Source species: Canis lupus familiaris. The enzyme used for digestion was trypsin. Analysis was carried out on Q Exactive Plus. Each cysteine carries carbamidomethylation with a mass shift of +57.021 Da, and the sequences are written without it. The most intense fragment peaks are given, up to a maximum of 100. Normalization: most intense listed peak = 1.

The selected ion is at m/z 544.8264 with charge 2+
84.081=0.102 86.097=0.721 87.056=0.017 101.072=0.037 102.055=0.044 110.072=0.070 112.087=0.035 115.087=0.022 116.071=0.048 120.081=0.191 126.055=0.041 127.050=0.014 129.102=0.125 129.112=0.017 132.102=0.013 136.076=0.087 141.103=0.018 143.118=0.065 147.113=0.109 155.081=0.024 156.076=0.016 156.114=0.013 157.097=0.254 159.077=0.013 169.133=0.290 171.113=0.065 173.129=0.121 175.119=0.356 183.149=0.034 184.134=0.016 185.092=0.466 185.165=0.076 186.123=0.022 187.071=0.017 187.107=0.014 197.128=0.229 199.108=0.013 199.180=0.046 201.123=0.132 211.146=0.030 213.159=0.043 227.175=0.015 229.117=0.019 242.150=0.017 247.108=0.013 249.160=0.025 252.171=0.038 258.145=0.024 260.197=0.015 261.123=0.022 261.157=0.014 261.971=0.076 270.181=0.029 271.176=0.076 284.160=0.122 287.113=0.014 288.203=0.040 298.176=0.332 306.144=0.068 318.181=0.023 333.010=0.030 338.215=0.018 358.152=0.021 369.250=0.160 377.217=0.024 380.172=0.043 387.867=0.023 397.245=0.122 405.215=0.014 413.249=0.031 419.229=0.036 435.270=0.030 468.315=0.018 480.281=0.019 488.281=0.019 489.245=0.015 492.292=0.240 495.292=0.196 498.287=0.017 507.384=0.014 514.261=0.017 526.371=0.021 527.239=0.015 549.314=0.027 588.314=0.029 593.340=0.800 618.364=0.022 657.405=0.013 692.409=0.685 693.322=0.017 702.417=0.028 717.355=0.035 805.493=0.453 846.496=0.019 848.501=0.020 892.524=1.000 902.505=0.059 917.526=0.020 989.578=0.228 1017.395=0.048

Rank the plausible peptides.
VPSLVTGFLR
Match probability: 0.99

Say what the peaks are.
175.119 y1; 288.203 y2; 435.270 y3; 492.292 y4; 593.340 y5; 692.409 y6; 805.493 y7; 892.524 y8; 989.578 y9; 495.292 y9 2+; 197.128 b2; 284.160 b3; 397.245 b4; 271.176 y2-NH3; 169.133 a2; 369.250 a4; 157.097 int(PS-CO); 159.077 int(TG); 173.129 int(SL-CO); 185.092 int(PS); 185.165 int(LV-CO); 201.123 int(SL); 213.159 int(LV); 258.145 int(VTG); 298.176 int(PSL); 306.144 int(TGF); 318.181 int(GFL); 405.215 int(VTGF); 419.229 int(TGFL); 86.097 L/I immonium; 112.087 R-NH3 immonium; 120.081 F immonium; 129.112 R immonium

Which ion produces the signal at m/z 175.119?
The m/z 175.119 peak is y1, meaning the last residue (R), charge 1+.

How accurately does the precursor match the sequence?
With a calculated m/z of 544.8268, the error comes to -0.7 ppm.

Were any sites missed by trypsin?
Count: 0.